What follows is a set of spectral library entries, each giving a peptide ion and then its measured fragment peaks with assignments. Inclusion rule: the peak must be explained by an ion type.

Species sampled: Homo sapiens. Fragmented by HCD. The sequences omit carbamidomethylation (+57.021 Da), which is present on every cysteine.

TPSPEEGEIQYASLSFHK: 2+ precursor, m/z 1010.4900
[110.072,24] [immonium H]
[171.113,29] [a2]
[185.092,13] [internal-PS]
[199.108,56] [b2]
[227.102,21] [internal-PE]
[266.160,21] [y2-H2O]
[284.171,46] [y2]
[286.140,30] [b3]
[356.146,24] [internal-PEE]
[431.240,14] [y3]
[512.235,18] [b5]
[518.270,35] [y4]
[542.212,25] [internal-PEEGE]
[631.356,14] [y5]
[641.277,20] [b6]
[655.289,13] [internal-PEEGEI]
[718.382,40] [y6]
[789.425,39] [y7]
[827.340,20] [b8]
[867.921,100] [y15(2+)]
[902.432,19] [y16-H2O(2+)]
[911.442,46] [y16(2+)]
[940.424,19] [b9]
[952.488,52] [y8]
[959.957,17] [y17(2+)]
[1001.479,43] [p-H2O(2+)]
[1063.526,25] [y9-NH3]
[1080.550,59] [y9]
[1193.627,38] [y10]
[1379.701,56] [y12]
[1508.735,18] [y13]
[1509.741,21] [y13+i]
[1821.858,25] [y16]
Probability correct: 99%

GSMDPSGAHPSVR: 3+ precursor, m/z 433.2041
[104.053,81] [immonium M]
[110.072,21] [immonium H]
[117.066,20] [a2]
[145.061,21] [b2]
[157.097,7] [internal-PS-CO]
[175.119,12] [y1]
[185.092,16] [internal-PS]
[191.085,7] [internal-SM-CO]
[201.069,4] [internal-SM-H2O]
[219.080,12] [internal-SM]
[229.640,10] [y4(2+)]
[247.074,21] [internal-MD]
[258.091,12] [b3-H2O]
[298.169,6] [y5(2+)]
[313.152,9] [internal-PSGA]
[362.200,7] [y7(2+)]
[396.706,4] [y8-H2O(2+)]
[405.714,25] [y8(2+)]
[445.237,9] [y9-H2O(2+)]
[450.208,10] [internal-PSGAH]
[454.241,100] [y9(2+)]
[458.273,61] [y4]
[502.749,7] [y10-H2O(2+)]
[511.755,23] [y10(2+)]
[595.331,18] [y5]
[723.392,20] [y7]
[810.421,29] [y8]
[907.483,3] [y9]
Probability correct: 99%